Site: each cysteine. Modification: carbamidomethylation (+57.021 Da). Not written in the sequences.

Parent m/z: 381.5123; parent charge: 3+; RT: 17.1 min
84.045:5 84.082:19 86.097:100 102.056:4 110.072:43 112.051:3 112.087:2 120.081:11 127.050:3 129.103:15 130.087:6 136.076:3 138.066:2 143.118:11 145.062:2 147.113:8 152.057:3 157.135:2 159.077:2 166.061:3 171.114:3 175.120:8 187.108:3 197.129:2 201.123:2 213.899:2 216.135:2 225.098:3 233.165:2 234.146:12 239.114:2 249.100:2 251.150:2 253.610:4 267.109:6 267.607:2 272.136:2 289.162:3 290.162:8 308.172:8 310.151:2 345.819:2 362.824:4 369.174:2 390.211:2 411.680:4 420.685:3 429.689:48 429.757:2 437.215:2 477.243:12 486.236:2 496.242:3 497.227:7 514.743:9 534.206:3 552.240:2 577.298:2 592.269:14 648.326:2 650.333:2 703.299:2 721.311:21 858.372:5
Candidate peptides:
1. GDHSHLFDSK [probable]
Modifications: none
Precursor error: -0.1 ppm
Intensity explained: 49%
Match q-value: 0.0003
Protein's organism: Homo sapiens
Peak identities:
ion	m/z
y1	147.113
y2	234.146
y4	496.242
b5	534.206
b5 2+	267.607
y1-H2O	129.103
y1-NH3	130.087
y2-H2O	216.135
a2	145.062
internal HS	225.098
internal HL	251.150
imm(K-NH3)	84.082
imm(L/I)	86.097
imm(H)	110.072
imm(F)	120.081
Looks chimeric with: LGIHEDSTNR (3+), giving b2 171.114, y1 175.120, y2 289.162, y3 390.211, y4 477.243, y5 592.269, y6 721.311, y7 858.372

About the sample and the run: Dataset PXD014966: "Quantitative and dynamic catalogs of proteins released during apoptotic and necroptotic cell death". Sample from Homo sapiens. The sample was digested using trypsin. Precursors were fragmented using HCD.